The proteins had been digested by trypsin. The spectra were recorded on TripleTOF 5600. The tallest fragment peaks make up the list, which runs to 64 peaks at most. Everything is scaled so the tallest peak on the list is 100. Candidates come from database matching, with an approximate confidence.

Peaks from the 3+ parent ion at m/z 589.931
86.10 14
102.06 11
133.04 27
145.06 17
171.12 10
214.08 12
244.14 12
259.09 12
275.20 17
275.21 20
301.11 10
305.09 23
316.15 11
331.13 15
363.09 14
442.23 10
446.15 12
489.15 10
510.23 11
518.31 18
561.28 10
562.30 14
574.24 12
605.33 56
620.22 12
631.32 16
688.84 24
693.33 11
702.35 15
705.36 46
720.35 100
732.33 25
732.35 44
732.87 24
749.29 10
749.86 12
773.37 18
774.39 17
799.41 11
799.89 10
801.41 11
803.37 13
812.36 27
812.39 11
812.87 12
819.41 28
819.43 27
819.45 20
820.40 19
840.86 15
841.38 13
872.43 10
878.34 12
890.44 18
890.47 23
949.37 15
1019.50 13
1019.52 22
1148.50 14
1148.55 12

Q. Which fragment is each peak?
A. [(605.33, "y6"), (720.35, "y7 +D"), (819.43, "y8 +V"), (890.47, "y9 +A"), (1019.50, "y10 +E"), (1148.55, "y11 +E"), (631.32, "y12++ +L"), (732.35, "y14++ +SD"), (812.36, "y15++ +C[+57.0215]"), (840.86, "y16++ +G"), (145.06, "b2 +SG"), (305.09, "b3 +C[+57.0215]"), (620.22, "b6 +SDL"), (949.37, "b9 +EEA"), (702.35, "y7-H2O"), (801.41, "y8-H2O"), (872.43, "y9-H2O"), (803.37, "y15-H2O++"), (489.15, "b5-H2O"), (316.15, "SDL internal"), (86.10, "L/I immonium"), (133.04, "C(cam) immonium")]

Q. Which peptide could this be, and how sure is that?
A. SGC[+57.0215]SDLEEAVDSGADKK (0.99)